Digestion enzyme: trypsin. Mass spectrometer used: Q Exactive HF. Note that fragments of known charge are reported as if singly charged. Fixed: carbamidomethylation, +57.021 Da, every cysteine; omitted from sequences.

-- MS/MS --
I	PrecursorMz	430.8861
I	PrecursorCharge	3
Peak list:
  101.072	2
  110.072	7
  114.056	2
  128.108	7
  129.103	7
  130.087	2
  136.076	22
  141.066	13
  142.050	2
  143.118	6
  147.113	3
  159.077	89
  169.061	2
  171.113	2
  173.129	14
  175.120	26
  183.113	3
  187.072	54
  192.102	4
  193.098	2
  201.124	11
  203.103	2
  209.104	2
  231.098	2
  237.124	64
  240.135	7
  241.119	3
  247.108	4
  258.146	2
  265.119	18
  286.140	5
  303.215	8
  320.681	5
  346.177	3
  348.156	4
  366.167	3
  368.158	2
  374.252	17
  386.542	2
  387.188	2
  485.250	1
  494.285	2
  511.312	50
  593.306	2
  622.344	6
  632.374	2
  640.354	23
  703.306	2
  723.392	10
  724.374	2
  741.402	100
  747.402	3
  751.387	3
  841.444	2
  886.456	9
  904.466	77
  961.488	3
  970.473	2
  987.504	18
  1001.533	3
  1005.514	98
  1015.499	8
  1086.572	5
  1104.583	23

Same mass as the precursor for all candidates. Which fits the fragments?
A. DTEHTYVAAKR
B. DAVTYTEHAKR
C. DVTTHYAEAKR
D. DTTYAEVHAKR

(B)
Number of matched b and y ions: 3 for A, 13 for B, 3 for C and 4 for D.

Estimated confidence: 99%
Explained peaks:
110.072	imm H
136.076	imm Y
143.118	int AV-CO
159.077	a2
169.061	b2-H2O
171.113	int AV
173.129	int VT-CO
175.120	y1
183.113	int VT-H2O
187.072	b2
201.124	int VT
203.103	int TE-CO
209.104	int HA
231.098	int TE
237.124	int TY-CO
247.108	int TY-H2O
258.146	a3
265.119	int TY
286.140	b3
303.215	y2
320.681	y5 2+
348.156	int TYT-H2O
366.167	int TYT
368.158	int TEH
374.252	y3
387.188	b4
494.285	y4-NH3
511.312	y4
622.344	y5-H2O
640.354	y5
723.392	y6-H2O
724.374	y6-NH3
741.402	y6
886.456	y7-H2O
904.466	y7
987.504	y8-H2O
1005.514	y8
1086.572	y9-H2O
1104.583	y9